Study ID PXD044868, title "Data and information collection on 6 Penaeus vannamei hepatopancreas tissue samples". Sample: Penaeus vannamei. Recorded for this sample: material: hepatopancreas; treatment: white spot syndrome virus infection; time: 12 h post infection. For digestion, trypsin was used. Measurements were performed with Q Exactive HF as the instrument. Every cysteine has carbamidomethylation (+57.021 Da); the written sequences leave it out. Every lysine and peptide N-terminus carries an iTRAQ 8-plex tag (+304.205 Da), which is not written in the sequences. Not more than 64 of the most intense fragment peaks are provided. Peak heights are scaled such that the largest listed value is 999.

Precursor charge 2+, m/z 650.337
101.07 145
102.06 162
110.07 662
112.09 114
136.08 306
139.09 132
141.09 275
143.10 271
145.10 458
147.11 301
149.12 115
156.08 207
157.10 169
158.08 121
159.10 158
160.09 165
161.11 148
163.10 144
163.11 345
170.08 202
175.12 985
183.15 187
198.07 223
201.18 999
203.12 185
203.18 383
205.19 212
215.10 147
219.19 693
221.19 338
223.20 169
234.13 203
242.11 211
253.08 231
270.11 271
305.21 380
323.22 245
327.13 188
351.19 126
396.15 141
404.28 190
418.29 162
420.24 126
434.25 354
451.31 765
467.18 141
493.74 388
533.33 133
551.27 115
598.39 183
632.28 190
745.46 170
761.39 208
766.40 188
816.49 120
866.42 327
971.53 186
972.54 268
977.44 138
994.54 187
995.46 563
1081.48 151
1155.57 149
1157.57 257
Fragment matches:
175.12,y1
866.42,y7
434.25,b1
766.40,b4
101.07,imm. Q
102.06,imm. E
112.09,imm. R-NH3
Likeliest peptide: EGFQLMDR [70%] or EGFQIMDR [20%]
Neutral mass: 1298.659 Da